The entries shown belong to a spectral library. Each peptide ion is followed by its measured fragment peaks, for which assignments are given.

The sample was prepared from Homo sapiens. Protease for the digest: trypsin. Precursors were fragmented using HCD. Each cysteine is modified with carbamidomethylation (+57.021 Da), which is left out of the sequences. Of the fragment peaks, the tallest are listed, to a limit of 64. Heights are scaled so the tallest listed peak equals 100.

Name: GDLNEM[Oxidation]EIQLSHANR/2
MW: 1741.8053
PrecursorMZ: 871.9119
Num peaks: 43
167.178 6
175.119 26 y(1)
228.134 15 int. LN
231.573 8
244.094 8 int. NE
286.140 16 b(3)
289.160 18 y(2)
302.009 18
360.199 38 y(3)
391.523 7
400.180 6 b(4)
497.258 44 y(4)
520.177 7
529.220 11 b(5)
584.291 100 y(5)
585.284 14
607.794 8 y(10) 2+
663.316 8 y(11)-H2O 2+
672.328 14 y(11) 2+
676.284 8
697.372 63 y(6)
729.347 30 y(12) 2+
758.281 10
785.885 25 y(13) 2+
788.264 8 b(7)-NH3
805.294 8 b(7)
825.433 96 y(7)
826.425 15
830.908 12
831.397 37
839.911 65 p-CH4SO 2+
854.384 20 b(8)-CH4SO
862.903 15 p-H2O 2+
863.393 36 p-NH3 2+
938.519 44 y(8)
1067.568 40 y(9)
1136.900 7
1150.592 23 y(10)-CH4SO
1151.612 10
1159.550 9 b(10)
1214.573 20 y(10)
1279.620 14
1343.624 16 y(11)
Match confidence: firm

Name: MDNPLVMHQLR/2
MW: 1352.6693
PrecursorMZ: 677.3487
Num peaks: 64
101.072 10 imm(Q)
104.054 23 imm(M)
110.072 16 imm(H)
120.081 8
129.103 7
136.076 7
173.093 6
173.129 12
174.056 15
175.119 31 y(1)
183.113 13
183.150 14 int. PL-CO
200.140 7
211.144 18 int. PL
219.080 7 a(2)
230.077 7 int. DN
242.151 8 int. QL
247.075 31 b(2)
268.166 13
288.203 11 y(2)
310.213 10 int. PLV
325.188 9 int. NPL
338.099 6
355.126 8
361.118 26 b(3)
392.217 7 y(6) 2+
416.263 16 y(3)
441.145 10 b(4)-NH3
448.763 7 y(7) 2+
458.171 13 b(4)
470.255 28
497.288 76 y(8) 2+
523.300 6
525.279 13
525.773 14
537.284 7
543.263 8 a(5)
545.795 8 y(9)-NH3 2+
551.297 7
553.322 43 y(4)
554.228 7 b(5)-NH3
554.315 32 y(9) 2+
571.256 11 b(5)
590.829 10
602.366 9
611.825 8 y(10) 2+
617.308 12
667.863 14
668.361 18
668.845 13
670.323 7 b(6)
673.401 26
680.338 7
684.363 100 y(5)
783.431 84 y(6)
802.445 34
896.517 30 y(7)
939.502 43
958.475 6
993.569 68 y(8)
1067.553 9
1107.613 9 y(9)
1222.638 7 y(10)
1233.608 13
Match confidence: good

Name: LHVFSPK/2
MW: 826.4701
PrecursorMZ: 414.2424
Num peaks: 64
101.072 4
101.108 3 imm(K)
102.056 4
104.054 4
110.072 43 imm(H)
120.081 10 imm(F)
129.103 34 y(1)-H2O
130.087 13 y(1)-NH3
136.076 6
138.067 3
147.113 26 y(1)
166.062 37
173.129 3
175.119 8
178.134 10
185.092 3 int. SP
186.088 3
193.098 3
197.092 9
201.123 3
203.122 4
209.141 12 int. HV-CO
215.139 4
223.156 26 a(2)
226.155 14 y(2)-H2O
230.077 23
234.124 28
237.135 17 int. HV
243.134 4
244.166 65 y(2)
247.146 3 int. VF
251.151 81 b(2)
258.145 4
276.155 3
282.181 4
288.203 3
300.138 5
301.141 9
310.177 9
313.188 4 y(3)-H2O
331.198 29 y(3)
334.177 3 int. VFS
343.160 3
348.695 5 y(6)-H2O 2+
350.219 19 b(3)
357.701 100 y(6) 2+
366.192 3
384.202 3 int. HVF
423.261 4
453.224 6
460.249 7
471.236 14 int. HVFS
478.266 23 y(4)
530.330 3
551.319 3
559.325 6 y(5)-H2O
566.309 7 b(5)-H2O
577.335 62 y(5)
584.318 8 b(5)
602.330 3
643.414 5
709.390 5
714.393 10 y(6)
727.401 4
Match confidence: firm

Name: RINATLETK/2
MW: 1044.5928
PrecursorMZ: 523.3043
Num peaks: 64
101.108 4 imm(K)
102.056 14 imm(E)
110.072 7
112.087 2 imm(R-NH3)
120.081 2
129.103 49 y(1)-H2O
130.087 28 y(1)-NH3
147.113 49 y(1)
156.077 2
157.109 2
175.119 6
212.139 5
213.087 3
213.124 3
230.150 18 y(2)-H2O
231.135 3 y(2)-NH3
243.136 3 int. LE
248.130 2
248.161 75 y(2)
251.153 3
258.144 5
264.668 2
269.659 4 b(5)-H2O 2+
276.157 5
278.665 2 b(5) 2+
326.201 4 b(6)-H2O 2+
359.193 12 y(3)-H2O
377.203 6 y(3)
427.282 2 a(4)
455.276 5 b(4)
457.302 2
459.239 11
467.268 2
490.289 2 y(4)
501.294 3
505.302 5
505.791 4
512.296 2
514.300 22 p-H2O 2+
528.330 2
538.310 8 b(5)-H2O
556.321 23 b(5)
625.383 4
641.413 14 a(6)
652.383 3 b(6)-NH3
669.409 38 b(6)
670.433 5
741.408 3
753.434 4
768.408 3
769.401 4
770.457 29 a(7)
771.476 6
781.424 7 b(7)-NH3
796.474 3
798.448 100 b(7)
855.481 9
870.445 2
871.501 13 a(8)
881.490 6 b(8)-H2O
898.433 4
899.494 23 b(8)
916.518 4
917.514 6
Match confidence: firm

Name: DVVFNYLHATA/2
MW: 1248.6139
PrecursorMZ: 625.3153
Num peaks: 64
110.072 22 imm(H)
120.081 54 imm(F)
129.103 26
130.086 12
132.082 11
136.076 22 imm(Y)
147.113 21
175.119 17
183.149 17
187.089 10
187.108 100 a(2)
199.181 28
201.124 16
209.103 15
214.118 47
215.103 99 b(2)
215.139 10
216.112 16
219.149 17
227.175 11
229.118 12
233.165 26
244.107 13
261.160 15
263.140 51
301.993 11
302.030 13
314.171 24 b(3)
341.184 12
342.201 20
358.209 45
381.179 19
399.198 27 y(4)
460.231 25
466.235 11
468.291 14
512.283 11 y(5)
544.242 14
562.248 16
579.317 12
643.310 17
657.324 21
675.335 20
695.421 26
709.354 32
735.362 18
742.374 19
746.365 18
756.393 43
789.382 12 y(7)
794.484 18
822.422 44
827.464 10
841.442 10
847.412 12
855.463 41
919.451 75
923.477 25
936.453 32 y(8)
954.548 10
1007.502 23
1022.589 24
1035.526 11 y(9)
1036.553 16
Match confidence: firm